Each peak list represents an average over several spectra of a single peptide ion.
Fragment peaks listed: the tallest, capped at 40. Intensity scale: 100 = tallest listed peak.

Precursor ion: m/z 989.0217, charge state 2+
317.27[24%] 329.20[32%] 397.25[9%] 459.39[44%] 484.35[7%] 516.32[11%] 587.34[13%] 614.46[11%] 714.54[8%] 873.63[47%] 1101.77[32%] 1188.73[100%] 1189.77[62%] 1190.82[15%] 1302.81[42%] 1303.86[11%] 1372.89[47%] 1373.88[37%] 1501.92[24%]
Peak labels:
1188.73 y12
1189.77 y12+i
873.63 y9
1372.89 y14
459.39 y5
1302.81 a12
1373.88 y14+i
1101.77 y11
1501.92 y15
317.27 y3
587.34 b5-H2O
Sequences that fit:
  AEFQEALSDILLGMAAGLK 90%
Calculated mass: 1976.0289 Da | Residues whose order the peaks leave open: A1-Q4, A6-L7, D9-I10, L11-M14, G17-K19

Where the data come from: The specimen is from Zea mays. Fragmentation used: HCD. Fragment tolerance: 0.5 m/z.